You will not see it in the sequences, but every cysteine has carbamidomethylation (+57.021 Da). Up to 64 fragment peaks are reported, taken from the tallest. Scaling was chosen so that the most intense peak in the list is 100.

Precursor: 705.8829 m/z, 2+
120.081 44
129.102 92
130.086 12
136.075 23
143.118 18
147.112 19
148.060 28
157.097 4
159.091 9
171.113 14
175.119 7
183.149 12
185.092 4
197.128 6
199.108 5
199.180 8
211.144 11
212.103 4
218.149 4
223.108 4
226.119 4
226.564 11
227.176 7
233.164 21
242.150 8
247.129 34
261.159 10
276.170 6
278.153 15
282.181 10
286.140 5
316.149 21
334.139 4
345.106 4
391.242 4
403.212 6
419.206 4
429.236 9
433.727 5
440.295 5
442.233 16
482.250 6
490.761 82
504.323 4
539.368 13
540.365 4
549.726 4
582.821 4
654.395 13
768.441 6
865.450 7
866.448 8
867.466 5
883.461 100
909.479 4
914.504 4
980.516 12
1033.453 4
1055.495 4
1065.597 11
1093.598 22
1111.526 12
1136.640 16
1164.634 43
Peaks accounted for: 148.060 y1 +E; 247.129 y2 +V; 440.295 b4; 539.368 b5 +V; 654.395 b6 +D; 768.441 b7 +N; 883.461 b8 +D; 442.233 b8²⁺; 980.516 b9 +P; 490.761 b9²⁺; 1093.598 b10 +L; 1164.634 b11 +A; 582.821 b11²⁺; 865.450 b8-H2O; 482.250 b9-NH3²⁺; 1065.597 a10; 1136.640 a11; 143.118 internal AV-CO; 171.113 internal AV; 183.149 internal PL-CO; 211.144 internal PL; 282.181 internal PLA; 286.140 internal AVD; 345.106 internal DND
Proposed sequence: RVLAVDNDPLAVE, probability 99%
Chemical formula: C61H103N17O21; Monoisotopic mass: 1409.7514 Da; Precursor mass error: -0.1 ppm; Backbone bonds with an ion: 9 of 12; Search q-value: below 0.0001; Protein match: Ribosomal protein L11 methyltransferase (prmA, H9UET4); Organism: Fervidobacterium pennivorans

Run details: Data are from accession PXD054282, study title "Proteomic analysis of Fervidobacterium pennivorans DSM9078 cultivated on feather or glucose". Source species: Fervidobacterium pennivorans DSM 9078. Conditions of this sample: strain: DSM 9078; genome: CP003260. For digestion, trypsin was used. Measurements were performed with Orbitrap Exploris 480 as the instrument.